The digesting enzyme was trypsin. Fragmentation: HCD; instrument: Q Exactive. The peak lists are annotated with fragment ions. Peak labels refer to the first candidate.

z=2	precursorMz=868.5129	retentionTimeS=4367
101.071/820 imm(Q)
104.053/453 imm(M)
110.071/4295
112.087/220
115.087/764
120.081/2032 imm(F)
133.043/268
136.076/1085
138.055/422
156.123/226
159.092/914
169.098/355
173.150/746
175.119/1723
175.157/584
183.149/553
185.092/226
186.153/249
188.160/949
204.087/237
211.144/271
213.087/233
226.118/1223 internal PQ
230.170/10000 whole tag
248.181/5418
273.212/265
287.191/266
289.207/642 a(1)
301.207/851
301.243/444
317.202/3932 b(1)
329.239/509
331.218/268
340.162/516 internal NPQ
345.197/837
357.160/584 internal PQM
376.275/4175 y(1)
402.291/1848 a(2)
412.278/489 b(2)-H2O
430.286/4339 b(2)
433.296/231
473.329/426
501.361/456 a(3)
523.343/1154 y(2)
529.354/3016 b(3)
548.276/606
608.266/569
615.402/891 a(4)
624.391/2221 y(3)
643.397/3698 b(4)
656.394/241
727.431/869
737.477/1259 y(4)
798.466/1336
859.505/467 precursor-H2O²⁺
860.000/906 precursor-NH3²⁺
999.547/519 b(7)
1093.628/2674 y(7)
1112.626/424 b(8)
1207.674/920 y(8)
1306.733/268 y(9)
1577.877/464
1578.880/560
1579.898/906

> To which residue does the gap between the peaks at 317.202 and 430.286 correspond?
Observed 113.084, residue mass 113.084, matched to leucine or isoleucine (L/I).

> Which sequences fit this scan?
[+229.1629]-SIVNPQMITFK[+229.1629]
Chance of being right: 0.99